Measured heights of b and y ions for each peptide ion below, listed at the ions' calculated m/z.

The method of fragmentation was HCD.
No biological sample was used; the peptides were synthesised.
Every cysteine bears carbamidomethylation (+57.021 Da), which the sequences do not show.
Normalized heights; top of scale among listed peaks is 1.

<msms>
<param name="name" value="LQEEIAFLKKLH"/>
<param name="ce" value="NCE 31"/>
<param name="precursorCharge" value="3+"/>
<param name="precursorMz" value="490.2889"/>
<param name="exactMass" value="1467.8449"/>
<mzs>156.077 242.150 269.161 319.721 371.193 393.255 397.256 428.774 485.316 500.235 525.351 549.837 600.853 613.319 614.358 638.435 678.388 785.503 856.540 969.624 1098.667</mzs>
<intensities>1.000 0.260 0.120 0.020 0.020 0.080 0.110 0.160 0.180 0.030 0.140 0.140 0.020 0.030 0.630 0.130 0.220 0.150 0.160 0.040 0.020</intensities>
<assignment>"y1" "b2" "y2" "y5²⁺" "b3" "y6²⁺" "y3" "y7²⁺" "y8²⁺" "b4" "y4" "y9²⁺" "b10²⁺" "b5" "y10²⁺" "y5" "y11²⁺" "y6" "y7" "y8" "y9"</assignment>
</msms>

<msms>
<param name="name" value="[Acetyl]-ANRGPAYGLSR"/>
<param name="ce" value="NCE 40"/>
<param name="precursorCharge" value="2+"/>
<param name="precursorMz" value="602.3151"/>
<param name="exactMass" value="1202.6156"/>
<mzs>175.119 228.098 262.151 269.640 305.159 375.235 382.208 384.199 386.690 432.257 441.220 488.770 538.273 545.791 595.320 609.310 666.357 763.410 772.374 820.431 829.395 942.479 1029.511</mzs>
<intensities>1.000 0.170 0.190 0.050 0.040 0.060 0.090 0.530 0.030 0.430 0.210 0.070 0.010 0.020 0.320 0.520 0.190 0.490 0.110 0.860 0.550 0.120 0.070</intensities>
<assignment>"y1" "b2" "y2" "b5²⁺" "b6²⁺" "y3" "y7²⁺" "b3" "b7²⁺" "y4" "b4" "y9²⁺" "b5" "y10²⁺" "y5" "b6" "y6" "y7" "b7" "y8" "b8" "b9" "b10"</assignment>
</msms>

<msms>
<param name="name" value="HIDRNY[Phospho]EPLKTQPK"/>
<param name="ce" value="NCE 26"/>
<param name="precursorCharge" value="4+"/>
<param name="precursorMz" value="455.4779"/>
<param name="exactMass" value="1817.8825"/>
<mzs>147.113 237.140 244.166 251.150 301.187 406.255 440.179 473.272 483.229 485.245 504.700 523.587 525.915 553.227 558.266 561.282 601.367 609.769 649.313 788.369 1008.393</mzs>
<intensities>0.070 0.020 0.190 0.040 0.100 0.370 0.100 0.320 0.070 0.070 1.000 0.240 0.120 0.520 0.060 0.470 0.230 0.280 0.020 0.040 0.080</intensities>
<assignment>"y1" "y4²⁺" "y2" "b2" "y5²⁺" "y7²⁺" "b6²⁺" "y4" "b11³⁺" "y11³⁺" "b7²⁺" "y12³⁺" "b12³⁺" "b8²⁺" "b13³⁺" "y13³⁺" "y5" "b9²⁺" "y10²⁺" "b12²⁺" "b7"</assignment>
</msms>

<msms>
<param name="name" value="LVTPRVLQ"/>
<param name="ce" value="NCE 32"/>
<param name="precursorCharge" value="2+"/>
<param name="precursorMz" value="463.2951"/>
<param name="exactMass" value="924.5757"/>
<mzs>147.076 213.160 260.160 306.695 314.207 357.219 515.330 567.361 612.383 666.430 713.430 779.514 812.499</mzs>
<intensities>0.240 0.250 0.030 0.030 0.040 0.030 0.040 0.090 0.510 0.020 1.000 0.020 0.160</intensities>
<assignment>"y1" "b2" "y2" "y5²⁺" "b3" "y6²⁺" "y4" "b5" "y5" "b6" "y6" "b7" "y7"</assignment>
</msms>

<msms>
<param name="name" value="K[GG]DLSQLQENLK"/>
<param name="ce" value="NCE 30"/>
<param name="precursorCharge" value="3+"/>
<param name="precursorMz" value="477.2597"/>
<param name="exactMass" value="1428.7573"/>
<mzs>147.113 260.197 279.648 316.174 343.677 358.172 372.716 374.240 471.256 503.282 558.288 631.341 686.347 744.425 799.431 872.484 959.516</mzs>
<intensities>0.190 0.110 0.060 0.030 0.020 0.330 0.080 0.190 0.500 0.690 0.310 1.000 0.770 0.660 0.100 0.060 0.020</intensities>
<assignment>"y1" "y2" "b4²⁺" "y5²⁺" "b5²⁺" "b2" "y6²⁺" "y3" "b3" "y4" "b4" "y5" "b5" "y6" "b6" "y7" "y8"</assignment>
</msms>

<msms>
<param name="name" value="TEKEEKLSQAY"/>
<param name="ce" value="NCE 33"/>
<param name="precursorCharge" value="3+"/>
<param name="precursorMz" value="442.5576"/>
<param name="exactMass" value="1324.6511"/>
<mzs>182.081 231.098 253.118 359.193 373.190 429.732 473.248 488.235 537.277 572.796 617.278 745.373 858.457</mzs>
<intensities>1.000 0.230 0.110 0.030 0.010 0.030 0.050 0.110 0.030 0.010 0.140 0.060 0.030</intensities>
<assignment>"y1" "b2" "y2" "b3" "b6²⁺" "b7²⁺" "b8²⁺" "b4" "b9²⁺" "b10²⁺" "b5" "b6" "b7"</assignment>
</msms>

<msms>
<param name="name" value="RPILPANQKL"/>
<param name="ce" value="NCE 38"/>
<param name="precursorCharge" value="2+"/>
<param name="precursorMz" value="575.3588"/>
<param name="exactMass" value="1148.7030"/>
<mzs>132.102 254.161 260.197 289.195 367.245 381.735 480.329 577.382 648.419 670.388 762.462 890.521</mzs>
<intensities>0.090 0.050 0.290 0.070 0.180 0.040 1.000 0.050 0.510 0.060 0.810 0.380</intensities>
<assignment>"y1" "b2" "y2" "b5²⁺" "b3" "b7²⁺" "b4" "b5" "b6" "y6" "b7" "b8"</assignment>
</msms>

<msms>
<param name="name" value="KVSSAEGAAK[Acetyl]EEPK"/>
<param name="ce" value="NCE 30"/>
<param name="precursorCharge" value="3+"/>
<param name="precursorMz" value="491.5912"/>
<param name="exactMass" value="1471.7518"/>
<mzs>147.113 187.108 244.166 301.661 315.203 330.172 336.682 372.200 373.208 402.235 407.719 473.272 486.261 502.251 602.314 659.336 672.356 730.373 743.393 801.410 814.430 871.452 971.516</mzs>
<intensities>0.410 0.030 1.000 0.050 0.180 0.130 0.180 0.380 0.160 0.050 0.100 0.350 0.050 0.520 0.200 0.700 0.780 0.490 0.930 0.190 0.050 0.260 0.040</intensities>
<assignment>"y1" "y3²⁺" "y2" "b6²⁺" "b3" "b7²⁺" "y5²⁺" "y6²⁺" "y3" "b4" "y7²⁺" "b5" "b10²⁺" "y4" "b6" "b7" "y5" "b8" "y6" "b9" "y7" "y8" "b10"</assignment>
</msms>

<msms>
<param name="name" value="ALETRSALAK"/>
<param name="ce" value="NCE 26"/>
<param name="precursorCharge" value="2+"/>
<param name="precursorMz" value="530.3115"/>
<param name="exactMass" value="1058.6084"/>
<mzs>147.113 185.128 218.150 331.234 365.198 373.730 421.740 438.251 457.259 489.303 494.793 571.320 645.404 658.352 729.389 746.452 842.473 875.495 913.510</mzs>
<intensities>0.640 0.200 0.400 0.080 0.010 0.310 0.060 0.160 0.040 0.020 0.180 0.030 0.040 0.040 0.230 0.150 0.700 0.370 1.000</intensities>
<assignment>"y1" "b2" "y2" "y3" "b7²⁺" "y7²⁺" "b8²⁺" "y8²⁺" "b9²⁺" "y5" "y9²⁺" "b5" "y6" "b6" "b7" "y7" "b8" "y8" "b9"</assignment>
</msms>

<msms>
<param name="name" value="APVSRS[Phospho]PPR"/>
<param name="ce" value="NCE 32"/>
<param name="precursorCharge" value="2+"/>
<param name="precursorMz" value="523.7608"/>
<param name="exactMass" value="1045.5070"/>
<mzs>169.097 175.119 268.166 272.172 355.198 369.224 390.182 488.242 511.299 678.297 779.356 878.424</mzs>
<intensities>0.070 0.140 0.040 0.030 0.030 1.000 0.050 0.170 0.040 0.130 0.040 0.040</intensities>
<assignment>"b2" "y1" "b3" "y2" "b4" "y3" "y6²⁺" "y8²⁺" "b5" "b6" "y6" "y7"</assignment>
</msms>

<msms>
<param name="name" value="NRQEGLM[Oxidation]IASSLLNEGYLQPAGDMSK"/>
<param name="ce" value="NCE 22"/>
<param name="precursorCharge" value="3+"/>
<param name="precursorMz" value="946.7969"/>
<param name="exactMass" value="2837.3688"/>
<mzs>705.324 715.377 833.382 836.920 865.431 1003.504 1067.533 1166.551 1409.637</mzs>
<intensities>1.000 0.091 0.273 0.364 0.091 0.273 0.455 0.182 0.182</intensities>
<assignment>"y7" "b13²⁺" "y8" "b15²⁺" "b16²⁺" "b18²⁺" "b19²⁺" "y11" "y13"</assignment>
</msms>

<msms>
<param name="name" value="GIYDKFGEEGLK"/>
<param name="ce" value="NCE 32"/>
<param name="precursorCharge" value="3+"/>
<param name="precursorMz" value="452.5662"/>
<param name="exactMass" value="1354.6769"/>
<mzs>147.113 171.113 260.197 317.218 391.198 446.261 454.248 511.761 575.304 593.293 605.293 632.325 779.393 781.388 907.488 1022.515 1039.473</mzs>
<intensities>0.260 0.210 0.080 0.240 0.050 0.190 0.500 0.330 0.070 0.700 0.050 0.700 1.000 0.050 0.220 0.130 0.020</intensities>
<assignment>"y1" "b2" "y2" "y3" "b7²⁺" "y4" "y8²⁺" "y9²⁺" "y5" "y10²⁺" "b11²⁺" "y6" "y7" "b7" "y8" "y9" "b9"</assignment>
</msms>

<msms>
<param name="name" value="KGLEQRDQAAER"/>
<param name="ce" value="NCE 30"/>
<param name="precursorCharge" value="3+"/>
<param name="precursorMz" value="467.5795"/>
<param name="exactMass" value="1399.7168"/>
<mzs>175.119 375.199 414.222 428.250 446.236 487.244 549.289 551.765 574.294 608.307 613.810 636.818 689.321</mzs>
<intensities>0.050 0.020 0.010 0.010 0.020 0.130 0.010 0.090 0.040 0.140 0.020 1.000 0.020</intensities>
<assignment>"y1" "y3" "b7²⁺" "b4" "y4" "y8²⁺" "b10²⁺" "y9²⁺" "y5" "y10²⁺" "b11²⁺" "y11²⁺" "y6"</assignment>
</msms>